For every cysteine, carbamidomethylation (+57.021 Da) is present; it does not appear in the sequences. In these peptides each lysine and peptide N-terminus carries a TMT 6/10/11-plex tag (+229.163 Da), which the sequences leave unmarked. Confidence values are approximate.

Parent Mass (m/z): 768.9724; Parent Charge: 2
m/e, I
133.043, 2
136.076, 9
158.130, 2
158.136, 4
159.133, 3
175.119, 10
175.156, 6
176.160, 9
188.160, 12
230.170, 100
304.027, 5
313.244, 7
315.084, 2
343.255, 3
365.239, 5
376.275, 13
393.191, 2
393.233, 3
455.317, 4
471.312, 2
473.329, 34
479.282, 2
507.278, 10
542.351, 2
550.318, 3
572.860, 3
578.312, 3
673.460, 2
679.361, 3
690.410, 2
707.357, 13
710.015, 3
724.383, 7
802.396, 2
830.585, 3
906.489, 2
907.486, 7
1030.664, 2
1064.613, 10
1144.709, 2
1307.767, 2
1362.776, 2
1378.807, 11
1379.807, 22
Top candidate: YNAEKPK
Probability: 99%
PTMs: only the fixed ones; Chemical formula: C62[13C]12H120N13[15N]3O18; Share of listed intensity explained: 63%; Bonds covered: 6 of 6; Protein's organism: Mus musculus
Fragment matches:
- intact tag, 230.170
- y(2), 473.329
- y(1), 376.275
- b(4), 707.357
- b(2), 507.278
- b(5), 1064.613
- imm. Y, 136.076
- a(1), 365.239
- y(2)-H2O, 455.317
- y(3), 830.585
- a(4), 679.361
- b(1), 393.233
- a(3), 550.318
- b(3), 578.312
- y(6)^2+, 572.860
- y(4)-H2O^2+, 471.312
- a(2), 479.282
- y(5), 1030.664
- y(6), 1144.709

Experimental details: The sample material stems from Mus musculus. Mice were colonized from birth with the minimal microbiota Oligo-MM with or without Extibacter muris and fed a low-fat or high-fat diet for eight weeks. Liver proteomes were measured by TMT-labelled untargeted proteomics to assess the effect of E. muris colonization. Recorded for this sample: material: liver. Enzymatic digestion was performed using trypsin. Spectrometer: Q Exactive HF.